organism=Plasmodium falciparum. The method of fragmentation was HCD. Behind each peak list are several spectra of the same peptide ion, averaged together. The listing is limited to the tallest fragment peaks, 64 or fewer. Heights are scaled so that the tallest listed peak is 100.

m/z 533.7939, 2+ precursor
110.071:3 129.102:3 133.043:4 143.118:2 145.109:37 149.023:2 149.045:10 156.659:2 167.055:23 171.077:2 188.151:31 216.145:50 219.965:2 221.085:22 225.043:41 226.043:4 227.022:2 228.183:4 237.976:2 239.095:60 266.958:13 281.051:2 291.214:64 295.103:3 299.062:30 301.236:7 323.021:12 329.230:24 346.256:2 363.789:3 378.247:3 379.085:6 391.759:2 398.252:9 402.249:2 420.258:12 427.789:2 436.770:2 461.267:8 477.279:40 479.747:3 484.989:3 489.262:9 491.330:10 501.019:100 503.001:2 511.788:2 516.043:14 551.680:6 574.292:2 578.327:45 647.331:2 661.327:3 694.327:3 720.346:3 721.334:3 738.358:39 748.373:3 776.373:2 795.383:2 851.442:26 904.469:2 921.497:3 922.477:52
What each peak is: 133.04 [imm(C(cam))], 145.11 [whole tag], 188.15 [a1], 216.15 [b1], 291.21 [y1], 301.24 [a2], 329.23 [b2], 402.25 [y2-H2O], 420.26 [y2], 461.27 [a3], 477.28 [y3], 489.26 [b3], 578.33 [y4], 647.33 [b5], 720.35 [y5-H2O], 721.33 [y5-NH3], 738.36 [y5], 748.37 [a6], 776.37 [b6], 851.44 [y6]
Candidate sequences: {"[iTRAQ4plex]-AIC[Carbamidomethyl]TGEK[iTRAQ4plex]": 0.99}
Mods: an iTRAQ 4-plex tag on the N-terminus, carbamidomethylation on C3 and an iTRAQ 4-plex tag on K7
Formula: C39[13C]6H79N11[15N]2O14S
Theoretical neutral mass: 1065.5732 Da
Matched intensity: 46%
Bonds covered: 6 of 6